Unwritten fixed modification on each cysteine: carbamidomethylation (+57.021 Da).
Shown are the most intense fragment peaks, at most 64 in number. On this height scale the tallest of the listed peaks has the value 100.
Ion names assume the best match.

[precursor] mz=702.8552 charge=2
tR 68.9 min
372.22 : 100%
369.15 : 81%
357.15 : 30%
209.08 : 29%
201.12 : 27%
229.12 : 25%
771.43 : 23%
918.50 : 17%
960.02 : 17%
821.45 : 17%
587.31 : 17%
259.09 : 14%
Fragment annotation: a2 at 201.12, b2 at 229.12, y4 at 372.22, y6 at 587.31, y8 at 771.43, y9 at 918.50
Proposed sequence: VEEEFALSQPGAK
Confidence in the match: 90%
Theoretical neutral mass: 1403.6933 Da; Error: +1.8 ppm; Matched intensity: 53%; Backbone bonds with an ion: 5 of 12; Measured neutral mass: 1403.696 Da; Stretches of unproven order: V1-E2, A6-L7, S8-Q9, P10-K13

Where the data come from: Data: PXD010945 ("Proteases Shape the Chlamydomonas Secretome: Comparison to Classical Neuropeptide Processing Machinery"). The biological material was derived from Chlamydomonas reinhardtii. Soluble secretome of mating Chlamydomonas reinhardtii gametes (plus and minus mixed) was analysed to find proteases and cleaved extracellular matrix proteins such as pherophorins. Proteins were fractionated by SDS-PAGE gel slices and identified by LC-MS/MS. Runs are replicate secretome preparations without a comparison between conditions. Conditions of this sample: material: soluble secretome of mating gametes; extract: SDS-PAGE gel slice, tryptic digest. Proteolysis was carried out with trypsin. These spectra were measured on Orbitrap Fusion.